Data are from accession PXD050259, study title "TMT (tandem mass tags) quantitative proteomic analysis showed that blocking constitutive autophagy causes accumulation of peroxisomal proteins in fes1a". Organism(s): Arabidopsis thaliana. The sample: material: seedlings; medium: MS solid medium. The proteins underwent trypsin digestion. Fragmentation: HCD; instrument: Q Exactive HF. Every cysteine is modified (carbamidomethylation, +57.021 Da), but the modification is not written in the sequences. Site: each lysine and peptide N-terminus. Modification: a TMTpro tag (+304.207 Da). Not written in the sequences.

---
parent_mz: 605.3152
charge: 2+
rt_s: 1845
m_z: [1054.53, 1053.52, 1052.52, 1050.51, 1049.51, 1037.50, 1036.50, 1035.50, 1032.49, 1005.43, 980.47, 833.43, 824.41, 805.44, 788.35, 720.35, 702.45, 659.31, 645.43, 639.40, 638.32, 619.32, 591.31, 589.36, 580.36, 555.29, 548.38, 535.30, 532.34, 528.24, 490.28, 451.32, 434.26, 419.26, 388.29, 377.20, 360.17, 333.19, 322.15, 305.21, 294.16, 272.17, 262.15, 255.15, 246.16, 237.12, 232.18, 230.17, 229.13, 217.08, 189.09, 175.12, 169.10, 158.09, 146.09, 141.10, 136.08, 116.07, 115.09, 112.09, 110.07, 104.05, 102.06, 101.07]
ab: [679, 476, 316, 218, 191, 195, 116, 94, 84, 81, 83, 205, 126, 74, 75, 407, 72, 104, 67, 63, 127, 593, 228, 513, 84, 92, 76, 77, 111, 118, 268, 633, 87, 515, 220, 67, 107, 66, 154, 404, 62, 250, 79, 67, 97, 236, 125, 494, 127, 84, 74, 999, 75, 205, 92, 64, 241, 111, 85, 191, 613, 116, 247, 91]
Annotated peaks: 175.12 -> y1 +R, 246.16 -> y2 +A, 377.20 -> y3 +M, 490.28 -> y4 +I, 619.32 -> y5 +E, 591.31 -> b3 +GND, 720.35 -> b4 +E, 833.43 -> b5 +I, 158.09 -> y1-NH3, 229.13 -> y2-NH3, 360.17 -> y3-NH3, 805.44 -> a5, 102.06 -> imm E, 104.05 -> imm M, 112.09 -> imm R-NH3, 305.21 -> cleaved tag
Matches:
  GNDEIMAR (99%)
Elemental formula: C43[13C]7H85N13[15N]2O17S | Precursor mass error: +1.2 ppm | Bond coverage: 5 of 7 | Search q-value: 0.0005 | Neutral mass: 1208.616 Da | Order taken from the database: G1-D3